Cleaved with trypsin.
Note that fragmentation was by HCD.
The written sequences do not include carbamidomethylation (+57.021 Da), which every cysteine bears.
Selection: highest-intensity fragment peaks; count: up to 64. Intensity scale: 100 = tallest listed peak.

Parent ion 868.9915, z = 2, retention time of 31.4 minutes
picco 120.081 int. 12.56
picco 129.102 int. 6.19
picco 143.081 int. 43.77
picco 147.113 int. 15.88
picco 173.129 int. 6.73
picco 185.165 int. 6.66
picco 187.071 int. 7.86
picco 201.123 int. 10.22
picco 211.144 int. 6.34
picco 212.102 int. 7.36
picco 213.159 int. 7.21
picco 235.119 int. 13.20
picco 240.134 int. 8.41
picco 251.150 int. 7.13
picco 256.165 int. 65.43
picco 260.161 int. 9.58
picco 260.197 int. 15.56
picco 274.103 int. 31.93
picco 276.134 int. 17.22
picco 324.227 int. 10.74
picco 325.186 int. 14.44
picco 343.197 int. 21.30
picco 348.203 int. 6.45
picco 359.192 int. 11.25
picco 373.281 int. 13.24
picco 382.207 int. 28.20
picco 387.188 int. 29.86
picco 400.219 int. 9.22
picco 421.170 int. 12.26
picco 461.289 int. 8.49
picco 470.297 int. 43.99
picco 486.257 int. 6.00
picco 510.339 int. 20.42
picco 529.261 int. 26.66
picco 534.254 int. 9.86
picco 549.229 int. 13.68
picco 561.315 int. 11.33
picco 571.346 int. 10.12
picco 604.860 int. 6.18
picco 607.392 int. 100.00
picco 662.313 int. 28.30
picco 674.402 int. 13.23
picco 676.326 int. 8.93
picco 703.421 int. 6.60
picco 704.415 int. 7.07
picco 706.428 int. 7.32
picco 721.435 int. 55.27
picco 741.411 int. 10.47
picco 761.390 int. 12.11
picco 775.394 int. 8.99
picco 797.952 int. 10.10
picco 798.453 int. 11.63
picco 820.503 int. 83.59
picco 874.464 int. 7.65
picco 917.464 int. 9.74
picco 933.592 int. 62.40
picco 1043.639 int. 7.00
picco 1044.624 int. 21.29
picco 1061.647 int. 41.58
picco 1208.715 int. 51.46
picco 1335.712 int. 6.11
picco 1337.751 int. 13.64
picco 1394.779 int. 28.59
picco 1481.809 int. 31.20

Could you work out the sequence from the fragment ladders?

In neutral form, the 2+ precursor at m/z 868.9915 has a mass of 1735.968 Da.

y series | from C-terminus | start H2O + H+ (19.018):
y1 147.113: +128.095 = K
y2 260.197: +113.084 = L/I
y3 373.281: +113.084 = L/I
y4 510.339: +137.058 = H
y5 607.392: +97.053 = P
y6 721.435: +114.043 = N
y7 820.503: +99.068 = V
y8 933.592: +113.089 = L/I
y9 1061.647: +128.055 = Q
y10 1208.715: +147.068 = F
y11 1337.751: +129.036 = E
y12 1394.779: +57.028 = G
y13 1481.809: +87.030 = S
Step from the final y ion to the whole peptide (MH+): 255.17 = a gap that fits R + V (order open)

Series: b; read from: N-terminus; start: a proton (1.007):
b 143.081: +142.074 = a gap consistent with A + A
b 256.165: +113.084 = L/I
b 343.197: +87.032 = S
b 400.219: +57.022 = G
b 529.261: +129.042 = E
b 676.326: +147.065 = F
b 917.464: +241.138 = a gap that fits L/I + Q (order open)

Result: [gap 142.074]LSGEFQLVNPHLLK, incomplete where a mass is shown. I and L are not distinguished.

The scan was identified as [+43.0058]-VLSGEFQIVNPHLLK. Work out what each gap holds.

- [+43.0058]-V: calculated 142.074, observed 142.074
Calculated mass 1735.962 Da; observed 1735.968 Da.

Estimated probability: 0.99
Fragment matches: y5 at 607.392 | y7 at 820.503 | b2 at 256.165 | y8 at 933.592 | y6 at 721.435 | y10 at 1208.715 | b1 at 143.081 | y9 at 1061.647 | int. SGE at 274.103 | y13 at 1481.809 | int. LSGE at 387.188 | y12 at 1394.779 | b4-H2O at 382.207 | b5 at 529.261 | b3 at 343.197 | y9-NH3 at 1044.624 | y4 at 510.339 | int. FQ at 276.134 | y1 at 147.113 | y2 at 260.197 | b3-H2O at 325.186 | y11 at 1337.751 | y3 at 373.281 | int. PH at 235.119 | Imm-F at 120.081 | int. SGEF at 421.170 | y14^2 13C at 798.453 | y13^2 at 741.411 | int. LS at 201.123 | y14^2 at 797.952 | b8 at 917.464 | b4 at 400.219 | b6 at 676.326 | int. PHLL at 461.289 | int. GE at 187.071 | int. NP at 212.102 | int. IV at 213.159 | int. HL at 251.150 | y6-NH3 at 704.415 | int. LS-CO at 173.129 | int. IV-CO at 185.165 | int. PHL at 348.203 | y1-H2O at 129.102 | y10^2 at 604.860